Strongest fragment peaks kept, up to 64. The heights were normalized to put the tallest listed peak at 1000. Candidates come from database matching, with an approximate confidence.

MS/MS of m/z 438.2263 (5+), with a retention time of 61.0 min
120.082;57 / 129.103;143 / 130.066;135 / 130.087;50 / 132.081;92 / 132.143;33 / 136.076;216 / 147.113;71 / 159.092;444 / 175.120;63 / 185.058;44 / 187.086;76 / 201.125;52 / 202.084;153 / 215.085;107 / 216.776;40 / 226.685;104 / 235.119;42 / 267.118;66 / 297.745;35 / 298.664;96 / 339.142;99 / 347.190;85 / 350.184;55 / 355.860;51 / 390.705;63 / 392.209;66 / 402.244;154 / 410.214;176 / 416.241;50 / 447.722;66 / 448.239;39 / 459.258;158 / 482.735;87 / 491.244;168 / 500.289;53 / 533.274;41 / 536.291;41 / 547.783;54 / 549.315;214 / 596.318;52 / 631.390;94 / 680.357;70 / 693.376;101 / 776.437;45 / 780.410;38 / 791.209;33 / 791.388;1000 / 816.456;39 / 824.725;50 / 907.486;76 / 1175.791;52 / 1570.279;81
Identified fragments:
- 129.103: b2^2+
- 130.087: y1-17
- 136.076: immonium Y
- 147.113: y1
- 159.092: immonium W
- 201.125: y2-17
- 298.664: y6^2+
- 347.190: y7^2+
- 390.705: y8^2+
- 402.244: y4
- 447.722: y9^2+
- 459.258: y5
- 482.735: y10-17^2+
- 491.244: y10^2+
- 500.289: b4
- 547.783: y11^2+
- 596.318: y6
- 693.376: y7
- 776.437: b6
- 780.410: y8
- 907.486: b7
Rank 1: KKQDLYMWLSNSPHGPSAK, high
Mods: none; Formula: C98H151N27O28S; Calculated mass: 2186.0943 Da; Mass error: +0.4 ppm; Intensity explained: 41%; Backbone bonds with an ion: 13 of 18; Source protein: Ribosome biogenesis protein BRX1 homolog (BRIX1, Q8TDN6); Location: 122-140; Protein's organism: Homo sapiens; Measured neutral mass: 2186.095 Da

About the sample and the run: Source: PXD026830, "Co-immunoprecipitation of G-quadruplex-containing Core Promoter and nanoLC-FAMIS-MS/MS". Source organism: Homo sapiens. Sample conditions: strain: HEK293T; material: nuclear extract; extract: pull-down with biotinylated G4-containing core promoter DNA; treatment: vehicle (DMSO). Peptides were generated by digestion with trypsin. How were the spectra acquired? On Orbitrap Exploris 480, using HCD.